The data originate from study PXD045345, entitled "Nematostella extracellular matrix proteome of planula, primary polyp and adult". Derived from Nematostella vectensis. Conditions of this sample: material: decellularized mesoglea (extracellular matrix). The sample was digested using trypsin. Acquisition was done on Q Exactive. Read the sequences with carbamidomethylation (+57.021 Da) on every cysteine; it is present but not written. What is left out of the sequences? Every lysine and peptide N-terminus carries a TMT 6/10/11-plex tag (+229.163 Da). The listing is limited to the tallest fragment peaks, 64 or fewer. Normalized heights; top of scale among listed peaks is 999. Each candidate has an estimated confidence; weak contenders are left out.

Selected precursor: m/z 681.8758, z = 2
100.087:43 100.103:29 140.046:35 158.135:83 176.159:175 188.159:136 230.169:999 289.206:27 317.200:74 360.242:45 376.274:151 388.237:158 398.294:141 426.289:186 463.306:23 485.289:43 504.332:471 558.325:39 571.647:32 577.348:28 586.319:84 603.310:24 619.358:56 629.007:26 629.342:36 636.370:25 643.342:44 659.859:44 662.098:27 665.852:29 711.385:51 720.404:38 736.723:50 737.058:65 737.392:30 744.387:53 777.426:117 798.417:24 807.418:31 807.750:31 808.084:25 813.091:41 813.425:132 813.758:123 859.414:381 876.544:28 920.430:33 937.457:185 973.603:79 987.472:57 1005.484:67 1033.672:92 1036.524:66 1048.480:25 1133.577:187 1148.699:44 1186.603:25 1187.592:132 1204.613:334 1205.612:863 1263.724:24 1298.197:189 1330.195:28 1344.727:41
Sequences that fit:
1. PVCGTDQK [99%]
Elemental formula: C52[13C]8H101N13[15N]2O18S
Monoisotopic mass: 1361.7379 Da
Precursor error: -0.6 ppm
Backbone bonds with an ion: 7 of 7
Protein: Kazal-like domain-containing protein (NEMVEDRAFT_v1g113651, A7SCV8)
Location: 19-26
Cleavage: one end was not made by the enzyme
Residues whose order the peaks leave open: none
Peak annotations:
cleaved tag: 230.169
y1: 376.274
a2: 398.294
b2: 426.289
y2: 504.332
a3: 558.325
b3: 586.319
y3: 619.358
b4: 643.342
y4: 720.404
b5: 744.387
y5: 777.426
b6: 859.414
y6-NH3: 920.430
y6: 937.457
b7: 987.472
y7: 1036.524